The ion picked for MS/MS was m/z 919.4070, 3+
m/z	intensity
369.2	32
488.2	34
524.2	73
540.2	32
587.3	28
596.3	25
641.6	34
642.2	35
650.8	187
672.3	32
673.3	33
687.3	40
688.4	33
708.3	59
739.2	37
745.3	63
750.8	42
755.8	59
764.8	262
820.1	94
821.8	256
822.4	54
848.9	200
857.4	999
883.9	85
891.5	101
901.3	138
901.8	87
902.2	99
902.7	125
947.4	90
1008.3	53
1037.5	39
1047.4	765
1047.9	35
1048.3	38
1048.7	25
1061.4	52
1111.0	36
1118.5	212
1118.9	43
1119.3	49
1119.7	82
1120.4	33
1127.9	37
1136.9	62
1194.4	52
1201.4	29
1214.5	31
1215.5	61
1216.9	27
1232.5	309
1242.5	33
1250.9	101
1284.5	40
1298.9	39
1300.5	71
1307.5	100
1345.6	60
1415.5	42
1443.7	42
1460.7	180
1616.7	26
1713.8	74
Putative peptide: LTGHFTNGSRDNNNDNNHSNDQQR via the M+1 peak, probability 50%
Neutral mass: 2755.199 Da (M+1 peak)
Matched peaks: 764.8 is b14++ | 650.8 is b12++ | 1300.5 is b12 | 822.4 is b15++ | 1242.5 is y21++

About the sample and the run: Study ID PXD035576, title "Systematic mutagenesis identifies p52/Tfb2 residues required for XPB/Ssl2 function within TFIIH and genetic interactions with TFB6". The sample was obtained from Saccharomyces cerevisiae. The sample: material: Rad3-protein A immunoprecipitate (TFIIH) from whole-cell extract; medium: CSM minus leucine; extract: IgG pull-down, TEV elution, trypsin digest. Proteolysis was carried out with trypsin. The instrument was Orbitrap Eclipse. MS2 resolution: low (0.5 m/z tolerance).